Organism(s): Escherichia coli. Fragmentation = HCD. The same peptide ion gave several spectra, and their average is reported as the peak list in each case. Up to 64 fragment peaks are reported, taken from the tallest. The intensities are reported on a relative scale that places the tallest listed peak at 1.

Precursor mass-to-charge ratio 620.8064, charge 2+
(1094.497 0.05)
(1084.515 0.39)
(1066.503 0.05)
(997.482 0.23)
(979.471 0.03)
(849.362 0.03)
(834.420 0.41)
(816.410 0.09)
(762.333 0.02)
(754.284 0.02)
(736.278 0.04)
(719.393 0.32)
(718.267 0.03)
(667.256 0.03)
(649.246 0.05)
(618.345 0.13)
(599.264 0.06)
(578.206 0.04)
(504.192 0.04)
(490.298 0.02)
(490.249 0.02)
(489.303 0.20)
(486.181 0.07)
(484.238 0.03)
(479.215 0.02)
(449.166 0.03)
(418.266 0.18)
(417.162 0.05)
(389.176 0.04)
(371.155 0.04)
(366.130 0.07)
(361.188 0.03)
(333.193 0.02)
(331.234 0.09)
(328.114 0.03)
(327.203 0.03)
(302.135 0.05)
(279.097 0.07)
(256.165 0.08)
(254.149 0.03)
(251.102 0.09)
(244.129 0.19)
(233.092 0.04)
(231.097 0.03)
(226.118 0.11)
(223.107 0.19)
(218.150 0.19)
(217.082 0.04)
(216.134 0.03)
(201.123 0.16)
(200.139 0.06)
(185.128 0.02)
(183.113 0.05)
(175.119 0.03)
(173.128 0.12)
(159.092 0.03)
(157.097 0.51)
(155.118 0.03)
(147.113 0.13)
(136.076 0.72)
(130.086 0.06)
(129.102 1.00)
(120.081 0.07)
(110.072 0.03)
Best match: [Carbamyl]-LSYDTEASIAK, probability 0.99
Molecular formula: C53H85N13O21
Calculated monoisotopic mass: 1239.5983 Da
Taxon: Escherichia coli
Fragment assignments: {"a_1": 129.102, "y_1-NH3": 130.086, "imm Y": 136.076, "y_1": 147.113, "b_1": 157.097, "internal IA": 185.128, "y_2-H2O": 200.139, "y_2-NH3": 201.123, "a_2": 216.134, "internal DT": 217.082, "y_2": 218.150, "internal SY-CO": 223.107, "b_2-H2O": 226.118, "internal TE": 231.097, "internal SY-H2O": 233.092, "b_2": 244.129, "internal SY": 251.102, "internal YD": 279.097, "internal TEA": 302.135, "y_3": 331.234, "internal SYD": 366.130, "internal DTEA": 417.162, "y_4": 418.266, "y_5": 489.303, "y_5 iso1": 490.298, "y_6": 618.345, "y_7": 719.393, "y_8-H2O": 816.410, "y_8": 834.420, "y_9-H2O": 979.471, "y_9": 997.482, "y_10-H2O": 1066.503, "y_10": 1084.515, "b_10": 1094.497}